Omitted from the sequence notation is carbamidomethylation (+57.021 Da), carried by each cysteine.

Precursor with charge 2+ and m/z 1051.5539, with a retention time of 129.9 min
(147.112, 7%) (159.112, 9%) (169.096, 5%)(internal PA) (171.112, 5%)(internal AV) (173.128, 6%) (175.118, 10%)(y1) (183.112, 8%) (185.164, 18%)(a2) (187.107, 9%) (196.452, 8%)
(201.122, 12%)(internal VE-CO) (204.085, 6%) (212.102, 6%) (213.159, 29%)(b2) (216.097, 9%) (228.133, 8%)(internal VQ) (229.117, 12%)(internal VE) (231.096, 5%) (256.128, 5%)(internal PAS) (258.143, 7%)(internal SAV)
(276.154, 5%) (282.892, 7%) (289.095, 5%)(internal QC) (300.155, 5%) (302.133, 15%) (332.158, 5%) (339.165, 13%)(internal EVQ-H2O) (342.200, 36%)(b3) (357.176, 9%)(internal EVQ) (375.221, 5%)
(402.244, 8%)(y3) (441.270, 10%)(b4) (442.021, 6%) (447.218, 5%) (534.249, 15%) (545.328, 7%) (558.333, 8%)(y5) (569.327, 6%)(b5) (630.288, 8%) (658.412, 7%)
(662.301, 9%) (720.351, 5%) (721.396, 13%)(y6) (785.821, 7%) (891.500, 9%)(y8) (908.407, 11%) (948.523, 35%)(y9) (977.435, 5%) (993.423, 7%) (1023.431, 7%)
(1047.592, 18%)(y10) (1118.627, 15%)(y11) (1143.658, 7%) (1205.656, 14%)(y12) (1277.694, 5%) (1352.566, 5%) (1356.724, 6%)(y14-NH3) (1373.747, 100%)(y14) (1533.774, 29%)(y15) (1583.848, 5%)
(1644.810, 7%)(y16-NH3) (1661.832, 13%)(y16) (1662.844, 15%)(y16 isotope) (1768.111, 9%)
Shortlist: {"LVEVQCPASAVGGIYGVLNR": "confident"}
Precursor mass error: -2.7 ppm
Share of listed intensity explained: 66%
Bonds covered: 14 of 19
Residues the ladder does not order: L1-V2, P7-A8, G13-I14, G16-V17, L18-N19

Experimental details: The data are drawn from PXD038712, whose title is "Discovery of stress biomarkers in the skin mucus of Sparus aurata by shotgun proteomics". The specimen is from Sparus aurata. Sample details: material: skin mucus; treatment: hypoxia. The enzyme used for digestion was trypsin. Spectra were acquired on Q Exactive.